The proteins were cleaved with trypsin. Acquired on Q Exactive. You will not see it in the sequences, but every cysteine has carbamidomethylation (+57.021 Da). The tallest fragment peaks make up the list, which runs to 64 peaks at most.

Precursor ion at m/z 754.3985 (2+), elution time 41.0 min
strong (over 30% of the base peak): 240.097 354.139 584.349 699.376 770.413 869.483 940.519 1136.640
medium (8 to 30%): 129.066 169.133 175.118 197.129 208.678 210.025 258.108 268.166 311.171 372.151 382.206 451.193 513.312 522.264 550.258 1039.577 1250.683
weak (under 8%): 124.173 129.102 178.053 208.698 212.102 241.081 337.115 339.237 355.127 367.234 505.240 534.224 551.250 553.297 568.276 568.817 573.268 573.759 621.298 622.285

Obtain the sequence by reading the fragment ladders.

For precursor m/z 754.3985 and charge 2+: neutral mass 1506.782 Da.

In the y series, reading runs from the C-terminus and begins at water plus a proton (19.018):
y1 175.118: +156.100 = R
y 513.312: +338.194 = a gap that this step does not resolve
y 584.349: +71.037 = A
y 699.376: +115.027 = D
y 770.413: +71.037 = A
y 869.483: +99.070 = V
y 940.519: +71.036 = A
y 1039.577: +99.058 = V
y 1136.640: +97.063 = P
y 1250.683: +114.043 = N
Spacing between the final y ion and MH+: 257.11 = a gap consistent with A + W, or E + Q

b-ion series, N-terminus onward, starting at 1.007 (a proton):
b2 258.108: +257.101 = a gap consistent with A + W, or C(+57.02) + P, or E + Q
b3 372.151: +114.043 = N
b5 568.276: +196.125 = a gap consistent with P + V

From these steps alone: {257.101}NPVAVADA{338.194}R.

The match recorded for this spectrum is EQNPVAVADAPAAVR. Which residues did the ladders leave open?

257.101: EQ, 257.101 by calculation
338.194: PAAV, 338.195 by calculation
The peptide's calculated mass is 1506.779 Da.

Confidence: 0.99
Fragment annotation:
175.118,y1+
513.312,y5+
584.349,y6+
699.376,y7+
770.413,y8+
869.483,y9+
940.519,y10+
1039.577,y11+
1136.640,y12+
1250.683,y13+
258.108,b2+
372.151,b3+
568.276,b5+
240.097,b2-H2O+
241.081,b2-NH3+
354.139,b3-H2O+
355.127,b3-NH3+
451.193,b4-H2O+
550.258,b5-H2O+
551.250,b5-NH3+
621.298,b6-H2O+
622.285,b6-NH3+
169.133,internal PV-CO
197.129,internal PV
212.102,internal NP
268.166,internal PVA
311.171,internal NPV
367.234,internal PVAV
382.206,internal NPVA
553.297,internal PVAVAD